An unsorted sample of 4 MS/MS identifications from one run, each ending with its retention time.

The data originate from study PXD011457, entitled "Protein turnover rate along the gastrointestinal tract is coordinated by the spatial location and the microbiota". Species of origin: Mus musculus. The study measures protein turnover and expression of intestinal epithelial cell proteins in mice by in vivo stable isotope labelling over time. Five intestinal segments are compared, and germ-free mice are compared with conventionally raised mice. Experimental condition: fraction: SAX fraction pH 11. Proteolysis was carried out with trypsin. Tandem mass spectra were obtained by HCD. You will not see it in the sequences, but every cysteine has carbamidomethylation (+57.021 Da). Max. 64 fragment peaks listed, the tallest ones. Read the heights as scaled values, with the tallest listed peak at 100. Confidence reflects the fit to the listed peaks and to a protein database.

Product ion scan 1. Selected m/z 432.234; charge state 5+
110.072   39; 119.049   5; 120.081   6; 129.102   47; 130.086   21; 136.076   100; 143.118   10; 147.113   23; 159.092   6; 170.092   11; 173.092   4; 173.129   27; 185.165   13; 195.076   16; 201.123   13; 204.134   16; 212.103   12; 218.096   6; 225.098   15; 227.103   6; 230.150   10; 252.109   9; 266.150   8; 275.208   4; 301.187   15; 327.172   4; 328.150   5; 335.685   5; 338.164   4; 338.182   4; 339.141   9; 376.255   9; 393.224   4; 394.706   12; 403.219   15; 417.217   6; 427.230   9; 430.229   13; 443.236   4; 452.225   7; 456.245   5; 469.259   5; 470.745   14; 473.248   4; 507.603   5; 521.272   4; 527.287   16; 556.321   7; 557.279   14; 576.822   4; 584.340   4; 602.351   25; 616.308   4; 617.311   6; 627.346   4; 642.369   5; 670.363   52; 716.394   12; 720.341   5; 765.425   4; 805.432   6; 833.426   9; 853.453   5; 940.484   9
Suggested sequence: LARASGNYATVISHNPETKK [0.99]
Peak identities: 110.072 (imm H), 129.102 (y1-H2O), 130.086 (y1-NH3), 136.076 (imm Y), 147.113 (y1), 173.092 (int(AT)), 173.129 (int(TV-CO)), 201.123 (int(TV)), 212.103 (int(NP)), 225.098 (int(SH)), 227.103 (int(PE)), 230.150 (int(TK)), 252.109 (int(HN)), 275.208 (y2), 327.172 (b7-NH3 2+), 328.150 (int(PET)), 335.685 (b7 2+), 338.182 (int(ISH)), 339.141 (int(SHN)), 376.255 (y3), 417.217 (b8 2+), 427.230 (y7 2+), 452.225 (int(ISHN)), 456.245 (int(PETK)), 470.745 (y8 2+), 527.287 (y9 2+), 556.321 (b6), 576.822 (y10 2+), 584.340 (y5-H2O), 602.351 (y5), 627.346 (y11 2+), 642.369 (a7), 670.363 (b7), 716.394 (y6), 805.432 (a8), 833.426 (b8), 853.453 (y7), 940.484 (y8)
RT: 39.1 min

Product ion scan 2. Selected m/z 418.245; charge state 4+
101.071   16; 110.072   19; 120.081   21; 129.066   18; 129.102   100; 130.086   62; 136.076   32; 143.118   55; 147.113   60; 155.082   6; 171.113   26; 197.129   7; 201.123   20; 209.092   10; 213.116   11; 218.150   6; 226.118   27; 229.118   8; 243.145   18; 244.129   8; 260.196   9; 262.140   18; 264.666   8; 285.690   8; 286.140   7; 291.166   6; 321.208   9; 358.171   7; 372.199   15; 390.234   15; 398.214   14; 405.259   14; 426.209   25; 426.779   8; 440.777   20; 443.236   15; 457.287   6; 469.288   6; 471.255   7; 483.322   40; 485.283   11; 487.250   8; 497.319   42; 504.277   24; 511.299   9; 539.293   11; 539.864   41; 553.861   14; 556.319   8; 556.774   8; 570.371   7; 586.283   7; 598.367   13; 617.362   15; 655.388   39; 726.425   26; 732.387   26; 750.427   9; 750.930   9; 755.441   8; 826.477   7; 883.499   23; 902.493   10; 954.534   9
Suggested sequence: VAGASRIIGIDINKDK [0.99]
Peak identities: 129.102 (y1-H2O), 130.086 (y1-NH3), 143.118 (a2), 147.113 (y1), 171.113 (b2), 244.129 (y2-H2O), 262.140 (y2), 286.140 (int(GID)), 358.171 (int(NKD)), 372.199 (int(GASR)), 390.234 (y3), 443.236 (y8-NH3 2+), 471.255 (int(DINK)), 487.250 (y4-NH3), 504.277 (y4), 556.319 (y10-NH3 2+), 617.362 (y5), 655.388 (b7), 732.387 (y6), 750.427 (y14 2+), 750.930 (y14 2+ 13C), 902.493 (y8)
RT: 62.1 min

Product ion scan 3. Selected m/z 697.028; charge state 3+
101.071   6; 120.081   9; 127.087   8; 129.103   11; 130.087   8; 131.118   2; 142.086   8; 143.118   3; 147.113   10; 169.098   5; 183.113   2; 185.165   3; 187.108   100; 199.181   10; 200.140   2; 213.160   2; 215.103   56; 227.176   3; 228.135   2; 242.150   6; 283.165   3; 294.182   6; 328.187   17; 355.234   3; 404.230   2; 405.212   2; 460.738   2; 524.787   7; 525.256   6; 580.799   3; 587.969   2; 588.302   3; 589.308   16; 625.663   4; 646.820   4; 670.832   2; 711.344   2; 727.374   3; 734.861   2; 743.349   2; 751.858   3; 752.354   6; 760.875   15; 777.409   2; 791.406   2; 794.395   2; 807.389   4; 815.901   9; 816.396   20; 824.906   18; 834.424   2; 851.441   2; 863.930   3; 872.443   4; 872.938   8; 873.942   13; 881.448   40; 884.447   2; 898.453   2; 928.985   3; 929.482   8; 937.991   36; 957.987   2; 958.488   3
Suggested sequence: DVLLQVEDERRNAEQFK [0.99]
Peak identities: 101.071 (imm Q), 120.081 (imm F), 129.103 (y1-H2O), 130.087 (y1-NH3), 147.113 (y1), 185.165 (int(VL-CO)), 187.108 (a2), 199.181 (int(LL-CO)), 200.140 (int(QV-CO)), 213.160 (int(VL)), 215.103 (b2), 227.176 (int(LL)), 228.135 (int(QV)), 242.150 (int(LQ)), 294.182 (y2), 328.187 (b3), 355.234 (int(LLQ)), 404.230 (y3-H2O), 405.212 (y3-NH3), 524.787 (y8 2+), 580.799 (y9-NH3 2+), 587.969 (y14 3+), 588.302 (y14 3+ 13C), 589.308 (y9 2+), 625.663 (y15 3+), 646.820 (y10 2+), 711.344 (y11 2+), 760.875 (y12 2+), 815.901 (y13-H2O 2+), 816.396 (y13-NH3 2+), 824.906 (y13 2+), 834.424 (b14 2+), 872.443 (y14-H2O 2+), 872.938 (y14-NH3 2+), 881.448 (y14 2+), 898.453 (b15 2+), 928.985 (y15-H2O 2+), 929.482 (y15-NH3 2+), 937.991 (y15 2+)
RT: 90.3 min

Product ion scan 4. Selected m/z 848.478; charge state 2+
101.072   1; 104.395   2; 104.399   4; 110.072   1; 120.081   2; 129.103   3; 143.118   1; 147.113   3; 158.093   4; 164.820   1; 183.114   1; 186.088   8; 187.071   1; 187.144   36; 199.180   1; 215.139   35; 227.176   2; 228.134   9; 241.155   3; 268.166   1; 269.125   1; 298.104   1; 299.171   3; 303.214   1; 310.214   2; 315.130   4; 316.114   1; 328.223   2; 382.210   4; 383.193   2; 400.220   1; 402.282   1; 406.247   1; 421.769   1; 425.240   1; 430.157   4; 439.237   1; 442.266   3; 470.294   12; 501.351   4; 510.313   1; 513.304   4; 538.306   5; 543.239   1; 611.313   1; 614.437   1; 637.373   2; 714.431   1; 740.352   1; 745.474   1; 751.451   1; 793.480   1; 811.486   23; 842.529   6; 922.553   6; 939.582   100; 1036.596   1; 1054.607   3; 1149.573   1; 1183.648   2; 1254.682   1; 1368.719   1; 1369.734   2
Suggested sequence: TLINAEDPPMIVVRK [0.99]
Peak identities: 129.103 (y1-H2O), 147.113 (y1), 158.093 (int(NA-CO)), 186.088 (int(NA)), 187.144 (a2), 199.180 (int(LI-CO)), 215.139 (b2), 227.176 (int(LI)), 228.134 (int(IN)), 298.104 (int(AED-H2O)), 299.171 (int(INA)), 303.214 (y2), 310.214 (b3-H2O), 315.130 (int(NAE)), 316.114 (int(AED)), 328.223 (b3), 402.282 (y3), 421.769 (y7 2+), 425.240 (b4-NH3), 430.157 (int(NAED)), 439.237 (int(PPMI)), 442.266 (b4), 470.294 (y8 2+), 501.351 (y4), 513.304 (b5), 538.306 (int(PPMIV)), 614.437 (y5), 637.373 (int(PPMIVV)), 740.352 (b7-NH3), 745.474 (y6), 842.529 (y7), 922.553 (y8-NH3), 939.582 (y8), 1036.596 (y9-H2O), 1054.607 (y9), 1183.648 (y10), 1254.682 (y11)
RT: 88.5 min